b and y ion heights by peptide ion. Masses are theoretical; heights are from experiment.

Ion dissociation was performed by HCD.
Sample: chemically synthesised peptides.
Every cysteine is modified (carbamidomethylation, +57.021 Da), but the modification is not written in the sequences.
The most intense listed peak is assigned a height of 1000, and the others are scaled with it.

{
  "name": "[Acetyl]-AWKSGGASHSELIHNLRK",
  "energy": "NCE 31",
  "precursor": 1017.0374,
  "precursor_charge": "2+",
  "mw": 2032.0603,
  "ms2": [[300.134, 200, "b2"], [303.214, 180, "y2"], [416.298, 220, "y3"], [428.229, 90, "b3"], [515.261, 310, "b4"], [530.341, 420, "y4"], [572.283, 120, "b5"], [667.400, 1000, "y5"], [700.341, 50, "b7"], [731.400, 60, "y13++"], [759.910, 120, "y14++"], [780.484, 400, "y6"], [803.426, 640, "y15++"], [867.474, 590, "y16++"], [893.568, 310, "y7"], [924.432, 330, "b9"], [943.985, 310, "b17++"], [960.514, 310, "y17++"], [1011.464, 110, "b10"], [1022.611, 230, "y8"], [1109.643, 500, "y9"], [1140.507, 170, "b11"], [1246.702, 350, "y10"], [1253.591, 200, "b12"], [1333.734, 450, "y11"], [1366.675, 230, "b13"], [1404.771, 130, "y12"], [1461.792, 200, "y13"], [1503.734, 90, "b14"], [1518.814, 430, "y14"], [1605.846, 590, "y15"]]
}

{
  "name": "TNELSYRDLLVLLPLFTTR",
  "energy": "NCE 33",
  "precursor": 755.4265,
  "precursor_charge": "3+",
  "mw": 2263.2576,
  "ms2": [[175.119, 130, "y1"], [216.098, 70, "b2"], [367.713, 90, "y6++"], [524.283, 60, "y4"], [546.770, 100, "b9++"], [603.312, 40, "b10++"], [637.367, 60, "y5"], [652.846, 50, "b11++"], [734.420, 1000, "y6"], [847.504, 200, "y7"], [904.027, 40, "y15++"], [960.588, 230, "y8"], [1059.656, 60, "y9"], [1092.532, 140, "b9"], [1205.616, 160, "b10"], [1304.684, 160, "b11"], [1417.769, 60, "b12"], [1530.853, 40, "b13"]]
}

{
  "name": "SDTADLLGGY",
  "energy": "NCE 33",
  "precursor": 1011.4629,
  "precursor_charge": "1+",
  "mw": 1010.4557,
  "ms2": [[182.081, 143, "y1"], [203.066, 112, "b2"], [239.103, 112, "y2"], [296.124, 143, "y3"], [304.114, 377, "b3"], [375.151, 112, "b4"], [409.208, 163, "y4"], [490.178, 949, "b5"], [603.262, 1000, "b6"], [716.346, 173, "b7"], [830.389, 133, "b9"]]
}

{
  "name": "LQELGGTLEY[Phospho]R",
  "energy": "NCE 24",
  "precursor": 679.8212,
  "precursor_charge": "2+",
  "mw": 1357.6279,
  "ms2": [[175.119, 40, "y1"], [242.150, 760, "b2"], [371.193, 620, "b3"], [418.149, 90, "y2"], [438.187, 10, "y7++"], [484.277, 260, "b4"], [541.298, 50, "b5"], [547.191, 110, "y3"], [559.250, 60, "y9++"], [598.320, 10, "b6"], [623.279, 140, "y10++"], [660.275, 130, "y4"], [699.367, 40, "b7"], [761.323, 100, "y5"], [812.451, 30, "b8"], [818.344, 270, "y6"], [875.366, 1000, "y7"], [941.494, 30, "b9"], [988.450, 490, "y8"], [1117.493, 660, "y9"]]
}

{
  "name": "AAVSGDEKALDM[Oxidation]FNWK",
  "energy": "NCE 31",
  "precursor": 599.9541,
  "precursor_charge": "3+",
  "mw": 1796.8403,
  "ms2": [[143.081, 280, "b2"], [147.113, 90, "y1"], [242.150, 120, "b3"], [329.182, 60, "b4"], [333.192, 140, "y2"], [447.235, 70, "y3"], [501.230, 20, "b6"], [584.795, 50, "y9++"], [594.303, 60, "y4"], [649.316, 150, "y10++"], [706.829, 40, "y11++"], [735.340, 270, "y12++"], [741.339, 180, "y5"], [778.856, 1000, "y13++"], [828.390, 300, "y14++"], [829.405, 120, "b9"], [856.366, 140, "y6"], [863.909, 50, "y15++"], [969.450, 140, "y7"], [1040.487, 230, "y8"], [1168.582, 40, "y9"]]
}

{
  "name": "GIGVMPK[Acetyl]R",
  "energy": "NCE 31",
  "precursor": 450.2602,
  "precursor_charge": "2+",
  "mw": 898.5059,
  "ms2": [[171.113, 180, "b2"], [175.119, 100, "y1"], [228.134, 180, "b3"], [287.163, 50, "y4++"], [327.203, 40, "b4"], [345.224, 10, "y2"], [442.277, 550, "y3"], [573.318, 640, "y4"], [672.386, 100, "y5"], [729.408, 1000, "y6"]]
}

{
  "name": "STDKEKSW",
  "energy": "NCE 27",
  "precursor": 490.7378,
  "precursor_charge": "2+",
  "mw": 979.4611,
  "ms2": [[189.087, 460, "b2"], [205.097, 750, "y1"], [292.129, 630, "y2"], [304.114, 120, "b3"], [339.184, 110, "y5++"], [345.177, 60, "b6++"], [388.693, 100, "b7++"], [396.698, 430, "y6++"], [420.224, 180, "y3"], [432.209, 130, "b4"], [447.222, 550, "y7++"], [549.267, 380, "y4"], [561.251, 360, "b5"], [677.362, 420, "y5"], [689.346, 490, "b6"], [776.378, 580, "b7"], [792.389, 1000, "y6"], [893.436, 80, "y7"]]
}

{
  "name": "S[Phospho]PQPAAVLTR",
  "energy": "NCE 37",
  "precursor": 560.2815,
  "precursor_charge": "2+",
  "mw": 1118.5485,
  "ms2": [[175.119, 100, "y1"], [265.058, 20, "b2"], [276.167, 20, "y2"], [364.227, 40, "y7++"], [389.251, 50, "y3"], [393.117, 50, "b3"], [488.319, 50, "y4"], [559.356, 60, "y5"], [630.393, 80, "y6"], [727.446, 1000, "y7"], [855.505, 40, "y8"]]
}

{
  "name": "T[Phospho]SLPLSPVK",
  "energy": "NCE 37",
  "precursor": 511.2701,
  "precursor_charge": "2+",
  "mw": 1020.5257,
  "ms2": [[147.113, 150, "y1"], [246.181, 30, "y2"], [269.053, 10, "b2"], [320.705, 230, "y6++"], [343.234, 410, "y3"], [382.137, 20, "b3"], [430.266, 270, "y4"], [543.350, 80, "y5"], [640.403, 1000, "y6"], [753.487, 60, "y7"], [840.519, 80, "y8"]]
}

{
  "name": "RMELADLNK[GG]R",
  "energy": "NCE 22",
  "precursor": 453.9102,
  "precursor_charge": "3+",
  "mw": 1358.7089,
  "ms2": [[175.119, 80, "y1"], [209.132, 10, "y2++"], [265.641, 30, "b4++"], [266.154, 70, "y3++"], [288.149, 10, "b2"], [301.160, 100, "b5++"], [322.696, 260, "y4++"], [358.673, 60, "b6++"], [380.209, 160, "y5++"], [415.215, 20, "b7++"], [415.728, 80, "y6++"], [417.191, 250, "b3"], [417.257, 180, "y2"], [472.270, 20, "y7++"], [530.276, 580, "b4"], [531.300, 800, "y3"], [593.306, 60, "b9++"], [601.313, 330, "b5"], [602.311, 90, "y9++"], [644.384, 210, "y4"], [716.340, 1000, "b6"], [759.411, 380, "y5"], [829.424, 90, "b7"], [830.448, 90, "y6"]]
}

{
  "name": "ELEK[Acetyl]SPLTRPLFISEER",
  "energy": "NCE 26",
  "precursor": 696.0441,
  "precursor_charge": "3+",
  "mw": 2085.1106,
  "ms2": [[175.119, 10, "y1"], [243.134, 30, "b2"], [304.162, 30, "y2"], [520.236, 30, "y4"], [542.282, 10, "b4"], [573.817, 40, "y9++"], [624.341, 70, "y10++"], [629.314, 10, "b5"], [633.320, 30, "y5"], [680.883, 30, "y11++"], [729.409, 1000, "y12++"], [772.925, 920, "y13++"], [780.389, 30, "y6"], [857.978, 330, "y14++"], [922.499, 360, "y15++"], [979.041, 10, "y16++"], [990.525, 40, "y8"]]
}

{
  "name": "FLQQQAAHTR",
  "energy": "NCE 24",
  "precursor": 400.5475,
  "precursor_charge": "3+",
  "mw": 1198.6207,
  "ms2": [[175.119, 103, "y1"], [207.116, 103, "y3++"], [242.635, 69, "y4++"], [261.160, 448, "b2"], [276.167, 241, "y2"], [278.154, 138, "y5++"], [342.183, 103, "y6++"], [389.218, 69, "b3"], [406.212, 276, "y7++"], [413.226, 483, "y3"], [462.738, 69, "b8++"], [470.241, 1000, "y8++"], [484.263, 552, "y4"], [526.783, 862, "y9++"], [555.300, 552, "y5"], [683.358, 517, "y6"], [811.417, 241, "y7"]]
}

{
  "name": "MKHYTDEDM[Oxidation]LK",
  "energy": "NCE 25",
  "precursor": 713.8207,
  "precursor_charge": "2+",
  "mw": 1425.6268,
  "ms2": [[147.113, 30, "y1"], [260.143, 210, "b2"], [397.202, 110, "b3"], [407.232, 60, "y3"], [522.259, 20, "y4"], [560.265, 70, "b4"], [584.253, 1000, "y9++"], [640.768, 40, "b10++"], [648.300, 80, "y10++"], [651.302, 70, "y5"], [661.313, 30, "b5"], [766.329, 40, "y6"], [776.340, 40, "b6"], [867.376, 140, "y7"], [905.382, 20, "b7"], [1020.409, 20, "b8"], [1030.440, 290, "y8"], [1167.499, 240, "y9"], [1280.529, 40, "b10"]]
}